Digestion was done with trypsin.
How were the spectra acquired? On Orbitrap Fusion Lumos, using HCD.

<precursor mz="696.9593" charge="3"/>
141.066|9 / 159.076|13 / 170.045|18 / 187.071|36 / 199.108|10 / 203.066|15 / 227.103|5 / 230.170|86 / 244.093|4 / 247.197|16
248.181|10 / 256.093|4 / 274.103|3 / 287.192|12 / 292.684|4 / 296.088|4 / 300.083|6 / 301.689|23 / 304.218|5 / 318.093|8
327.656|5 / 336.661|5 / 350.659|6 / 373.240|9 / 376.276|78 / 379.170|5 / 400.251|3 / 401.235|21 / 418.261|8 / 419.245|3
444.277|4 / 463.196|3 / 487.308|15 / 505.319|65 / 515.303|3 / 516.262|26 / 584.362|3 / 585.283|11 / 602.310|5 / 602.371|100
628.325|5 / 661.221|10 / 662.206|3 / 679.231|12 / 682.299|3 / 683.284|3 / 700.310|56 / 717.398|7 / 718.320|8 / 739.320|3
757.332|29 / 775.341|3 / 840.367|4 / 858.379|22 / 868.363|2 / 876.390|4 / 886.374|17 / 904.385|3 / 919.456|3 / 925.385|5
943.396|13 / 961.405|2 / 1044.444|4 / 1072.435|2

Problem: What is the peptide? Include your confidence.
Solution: [TMT6plex]-GNDS[Phospho]DGEGESDDPEK[TMT6plex]
Reliability: 98%

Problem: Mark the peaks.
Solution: {"y1": 376.276, "y2": 505.319, "y3": 602.371, "y3++": 301.689, "y4": 717.398, "y6": 919.456, "b1": 287.192, "b2": 401.235, "b3": 516.262, "y2-H2O": 487.308, "y3-H2O": 584.362, "y3-H2O++": 292.684, "b4-H3PO4": 585.283, "b5-H3PO4": 700.310, "b6-H3PO4": 757.332, "b7-H3PO4": 886.374, "b8-H3PO4": 943.396, "b9-H3PO4": 1072.435, "a2": 373.240, "GE-CO internal": 159.076, "GE internal": 187.071, "PE-CO internal": 199.108, "SD internal": 203.066, "PE internal": 227.103, "GEG internal": 244.093, "GES-H2O internal": 256.093, "GES internal": 274.103, "SDD-H2O internal": 300.083, "SDD internal": 318.093, "tag ion": 230.170}

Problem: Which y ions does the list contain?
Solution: y1, y2, y3, y4 and y6.

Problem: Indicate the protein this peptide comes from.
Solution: Vacuolar protein sorting-associated protein 4B (VPS4B, O75351), residues 99 to 113.

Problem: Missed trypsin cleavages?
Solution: Zero.